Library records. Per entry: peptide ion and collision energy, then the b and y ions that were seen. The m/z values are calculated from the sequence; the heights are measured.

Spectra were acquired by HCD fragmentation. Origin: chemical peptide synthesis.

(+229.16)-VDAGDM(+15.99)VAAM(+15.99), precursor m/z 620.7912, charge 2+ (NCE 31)
	166.053:999 y1
	237.090:869 y2
	308.127:240 y3
	329.239:60 b1
	407.196:50 y4
	444.266:90 b2
	515.303:100 b3
	572.324:60 b4
	687.351:579 b5
	834.386:899 b6
	933.455:380 b7
	1004.492:470 b8
	1075.529:220 b9

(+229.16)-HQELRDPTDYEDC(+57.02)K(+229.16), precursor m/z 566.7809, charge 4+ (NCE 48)
	184.118:70 b1(2+)
	248.147:110 b2(2+)
	268.657:80 y2(2+)
	298.510:10 b5(3+)
	312.669:150 b3(2+)
	336.852:140 b6(3+)
	367.229:410 b1
	369.211:60 b4(2+)
	376.276:999 y1
	447.261:120 b5(2+)
	495.288:140 b2
	504.775:539 b6(2+)
	536.306:579 y2
	553.301:60 b7(2+)
	603.825:80 b8(2+)
	624.330:250 b3
	651.333:340 y3
	661.339:729 b9(2+)
	737.414:50 b4
	742.870:10 b10(2+)
	780.376:50 y4

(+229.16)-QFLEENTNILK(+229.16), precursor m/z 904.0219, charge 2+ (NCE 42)
	358.229:999 b1
	376.276:519 y1
	489.360:280 y2
	505.297:539 b2
	602.444:80 y3
	618.381:270 b3
	716.487:50 y4
	747.424:250 b4
	817.534:30 y5
	876.466:130 b5
	931.577:30 y6
	990.509:80 b6
	1060.620:20 y7
	1091.557:30 b7
	1205.600:60 b8
	1318.684:10 b9

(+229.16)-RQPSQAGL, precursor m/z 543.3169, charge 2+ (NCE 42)
	132.102:350 y1
	189.123:539 y2
	349.711:410 b4(2+)
	386.271:230 b1
	413.740:999 b5(2+)
	449.259:320 b6(2+)
	477.770:250 b7(2+)
	514.330:110 b2
	572.304:110 y6
	698.415:160 b4
	826.473:160 b5
	897.510:100 b6
	954.532:120 b7

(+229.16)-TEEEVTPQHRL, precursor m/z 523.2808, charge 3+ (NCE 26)
	288.203:30 y2
	325.690:440 y5(2+)
	376.214:160 y6(2+)
	425.262:50 y3
	553.320:80 y4
	589.303:160 b3
	650.373:999 y5
	718.346:749 b4
	751.421:230 y6
	817.414:559 b5
	850.489:50 y7
	918.462:280 b6

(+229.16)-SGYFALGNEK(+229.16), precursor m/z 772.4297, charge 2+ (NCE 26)
	317.202:350 b1
	374.224:180 b2
	376.276:649 y1
	505.318:180 y2
	537.287:539 b3
	619.361:180 y3
	676.383:999 y4
	684.355:539 b4
	755.393:699 b5
	789.467:609 y5
	860.504:619 y6
	868.477:639 b6
	925.498:170 b7
	1007.572:430 y7
	1039.541:160 b8
	1168.584:320 b9
	1170.636:130 y8
	1227.657:290 y9

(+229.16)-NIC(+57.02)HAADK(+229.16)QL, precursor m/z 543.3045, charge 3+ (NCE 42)
	132.102:30 y1
	344.213:370 b1
	377.697:360 b4(2+)
	413.216:130 b5(2+)
	448.734:30 b6(2+)
	457.297:539 b2
	506.248:100 b7(2+)
	617.328:999 b3
	617.418:170 y3
	732.445:150 y4
	754.387:80 b4
	803.482:270 y5
	825.424:50 b5
	874.520:170 y6
	1011.488:30 b7

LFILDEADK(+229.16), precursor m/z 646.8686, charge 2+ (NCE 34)
	261.160:999 b2
	374.244:300 b3
	376.276:320 y1
	487.328:10 b4
	491.303:290 y2
	562.340:350 y3
	602.355:20 b5
	691.382:230 y4
	806.409:440 y5
	919.493:220 y6
	1032.578:30 y7

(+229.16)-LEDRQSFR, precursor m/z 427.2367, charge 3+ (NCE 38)
	175.119:999 y1
	205.113:10 y3(2+)
	322.187:210 y2
	343.254:559 b1
	347.193:969 y5(2+)
	372.216:290 b4(2+)
	404.707:729 y6(2+)
	409.219:549 y3
	436.245:130 b5(2+)
	469.228:180 y7(2+)
	472.297:549 b2
	479.761:320 b6(2+)
	537.278:410 y4
	587.324:470 b3
	743.425:30 b4

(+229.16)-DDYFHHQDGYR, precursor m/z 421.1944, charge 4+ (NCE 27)
	175.119:90 y1
	338.182:110 y2
	345.197:130 b1
	353.830:40 y8(3+)
	388.178:210 y6(2+)
	395.204:370 y3
	408.184:90 y9(3+)
	429.858:120 b8(3+)
	454.211:60 b5(2+)
	456.707:310 y7(2+)
	460.224:999 b2
	510.231:150 y4
	522.740:80 b6(2+)
	530.241:170 y8(2+)
	623.287:430 b3
	638.289:140 y5
	770.356:130 b4
	775.348:290 y6
	907.415:170 b5

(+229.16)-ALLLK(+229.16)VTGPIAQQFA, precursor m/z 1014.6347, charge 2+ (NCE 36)
	237.123:120 y2
	301.207:420 b1
	365.182:70 y3
	414.291:380 b2
	527.375:400 b3
	599.420:470 b7(2+)
	627.931:719 b8(2+)
	640.460:260 b4
	676.458:220 b9(2+)
	733.000:999 b10(2+)
	768.518:739 b11(2+)
	832.547:769 b12(2+)
	896.577:549 b13(2+)
	997.717:350 b5
	1096.786:210 b6
	1197.833:180 b7
	1254.855:190 b8
	1464.992:120 b10
	1536.029:90 b11

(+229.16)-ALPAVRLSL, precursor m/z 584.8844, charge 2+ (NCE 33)
	219.134:250 y2
	301.207:759 b1
	332.218:50 y3
	378.242:40 y7(2+)
	414.291:999 b2
	419.279:709 b6(2+)
	475.821:150 b7(2+)
	488.319:50 y4
	511.344:40 b3
	519.337:300 b8(2+)
	582.381:430 b4
	587.388:30 y5
	658.425:30 y6
	681.450:170 b5
	755.477:659 y7
	868.561:190 y8

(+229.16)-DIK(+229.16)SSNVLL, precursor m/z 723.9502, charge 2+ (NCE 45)
	132.102:20 y1
	245.186:40 y2
	345.197:689 b1
	451.789:90 b4(2+)
	458.281:180 b2
	495.305:270 b5(2+)
	552.327:999 b6(2+)
	601.861:100 b7(2+)
	658.403:70 b8(2+)
	815.539:20 b3
	989.603:20 b5
	1103.646:50 b6

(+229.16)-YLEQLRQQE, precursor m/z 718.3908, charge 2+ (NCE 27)
	148.060:40 y1
	276.119:90 y2
	393.234:500 b1
	404.178:60 y3
	506.318:320 b2
	516.806:480 b6(2+)
	560.279:160 y4
	580.835:230 b7(2+)
	635.360:569 b3
	644.864:999 b8(2+)
	673.363:120 y5
	763.419:450 b4
	801.421:490 y6
	876.503:380 b5
	930.464:340 y7
	1043.548:639 y8